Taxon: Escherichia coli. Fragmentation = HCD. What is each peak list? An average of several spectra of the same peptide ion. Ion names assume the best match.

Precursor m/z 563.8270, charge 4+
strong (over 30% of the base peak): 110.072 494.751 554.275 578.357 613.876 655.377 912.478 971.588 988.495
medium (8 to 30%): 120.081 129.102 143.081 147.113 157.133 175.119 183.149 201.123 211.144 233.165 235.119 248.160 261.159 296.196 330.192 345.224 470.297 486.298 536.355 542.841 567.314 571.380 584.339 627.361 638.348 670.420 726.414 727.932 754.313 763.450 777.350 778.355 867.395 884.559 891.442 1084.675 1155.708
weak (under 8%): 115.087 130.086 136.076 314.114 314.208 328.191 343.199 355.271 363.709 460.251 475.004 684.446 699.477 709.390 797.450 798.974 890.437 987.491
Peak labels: y1 +K (147.113), y2 +T (248.160), y5 +PLI (571.380), y6 +K (699.477), y8 +GQ (884.559), y9 +S (971.588), y9++ (486.298), y10 +I (1084.675), y10++ (542.841), y11 +A (1155.708), y11++ (578.357), y12++ +A (613.876), y13++ +L (670.420), y14++ +D (727.932), y15++ +A (763.450), y16++ +A (798.974), b3 +KLL (355.271), b4 +D (470.297), y1-H2O (129.102), y1-NH3 (130.086), b5-H2O (567.314), b6-H2O (638.348), b7-H2O (709.390), int. AAIS (343.199)
Matches:
1) KLLDN[Deamidated]AAADLAAISGQKPLITK, almost certain
Modified residues: deamidation on N5; Molecular formula: C100H174N26O32; Residues whose order the peaks leave open: K1-L3, N5-A6, G15-Q16, P18-I20